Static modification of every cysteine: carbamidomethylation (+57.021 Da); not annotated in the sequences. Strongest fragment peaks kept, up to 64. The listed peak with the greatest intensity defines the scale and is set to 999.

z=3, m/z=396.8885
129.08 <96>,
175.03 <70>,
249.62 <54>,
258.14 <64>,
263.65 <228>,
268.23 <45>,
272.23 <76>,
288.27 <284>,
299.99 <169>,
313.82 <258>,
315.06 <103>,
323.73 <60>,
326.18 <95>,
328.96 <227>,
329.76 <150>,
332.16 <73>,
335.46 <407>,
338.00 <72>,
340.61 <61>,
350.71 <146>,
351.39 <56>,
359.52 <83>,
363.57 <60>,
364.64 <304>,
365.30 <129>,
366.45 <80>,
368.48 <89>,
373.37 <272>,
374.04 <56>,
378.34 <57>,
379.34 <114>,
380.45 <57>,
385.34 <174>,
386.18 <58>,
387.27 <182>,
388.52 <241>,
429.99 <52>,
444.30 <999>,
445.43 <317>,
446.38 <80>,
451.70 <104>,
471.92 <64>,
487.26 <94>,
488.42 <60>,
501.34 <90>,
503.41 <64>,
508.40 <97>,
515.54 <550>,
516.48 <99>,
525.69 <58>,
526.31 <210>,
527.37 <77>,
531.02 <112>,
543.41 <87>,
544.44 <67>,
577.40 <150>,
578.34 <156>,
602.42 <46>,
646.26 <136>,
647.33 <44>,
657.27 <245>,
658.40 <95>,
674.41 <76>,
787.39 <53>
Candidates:
- KREEMAGVLR (confidence 50%)
- KREEMAGVIR (confidence 50%)
I/L variants: identical fragment masses.
Neutral mass: 1187.644 Da
Labelled peaks for the first candidate:
y1	175.03
y5++	258.14
b4++	272.23
y2	288.27
y6++	323.73
b6-H2O++ or b6-NH3++	364.64
b6++	373.37
y3	387.27
y7++	388.52
y4	444.30
y4 iso1	445.43
b8++	451.70
y5	515.54
y5 iso1	516.48
b4-NH3	526.31
b4-NH3 iso1	527.37
y9++	531.02
b4	543.41
y6	646.26
y6 iso1	647.33
b5	674.41

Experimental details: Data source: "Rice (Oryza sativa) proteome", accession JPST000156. Sample: Oryza sativa. Digestion was done with trypsin. What were the spectra measured on? LTQ Orbitrap. Fragment m/z values are accurate only to about 0.5.